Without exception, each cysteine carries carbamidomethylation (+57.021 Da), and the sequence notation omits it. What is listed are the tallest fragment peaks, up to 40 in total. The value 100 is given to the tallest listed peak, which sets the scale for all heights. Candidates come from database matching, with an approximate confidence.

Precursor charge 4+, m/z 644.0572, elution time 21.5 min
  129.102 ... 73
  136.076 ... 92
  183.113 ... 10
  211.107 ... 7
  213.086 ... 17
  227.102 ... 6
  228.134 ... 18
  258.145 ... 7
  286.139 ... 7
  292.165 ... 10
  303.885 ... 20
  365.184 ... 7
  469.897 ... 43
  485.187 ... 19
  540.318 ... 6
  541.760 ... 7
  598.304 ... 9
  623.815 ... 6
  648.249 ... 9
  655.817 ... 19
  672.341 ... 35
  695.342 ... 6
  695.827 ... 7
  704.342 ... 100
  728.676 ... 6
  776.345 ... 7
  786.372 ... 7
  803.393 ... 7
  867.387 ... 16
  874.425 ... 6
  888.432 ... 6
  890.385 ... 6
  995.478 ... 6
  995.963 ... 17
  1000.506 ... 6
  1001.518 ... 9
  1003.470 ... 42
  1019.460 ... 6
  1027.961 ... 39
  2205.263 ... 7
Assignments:
704.342: y(12)++
136.076: Imm-Y
129.102: y(1)-H2O
469.897: y(12)+++
1003.470: b(8)
1027.961: y(17)++
672.341: y(12)-CH4SO++
655.817: y(11)++
485.187: internal-PEEE
228.134: b(2)
213.086: internal-PD
995.963: y(17)-CH4SO++
867.387: y(7)
292.165: internal-YK
598.304: y(10)++
648.249: internal-PEEEY
803.393: y(7)-CH4SO
365.184: y(3)
695.827: y(12)-NH3++
541.760: y(9)++
211.107: b(2)-NH3
695.342: y(12)-H2O++
227.102: internal-PE
874.425: b(7)
995.478: y(8)
623.815: y(11)-CH4SO++
Call: LNYKPEEEYPDLSKHNNHM[Oxidation]AK [99%]
Chemical formula: C112H169N31O37S
Precursor mass error: -0.8 ppm
Measured neutral mass: 2572.200 Da
Order taken from the database: L1-N2, Y3-K4, P5-E7, H15-H18, M19-K21

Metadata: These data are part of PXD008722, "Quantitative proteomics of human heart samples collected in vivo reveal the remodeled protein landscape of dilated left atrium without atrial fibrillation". The analysed material came from Homo sapiens. Proteins were digested with trypsin. The peptide ions were fragmented by HCD; the mass spectrometer was Q Exactive.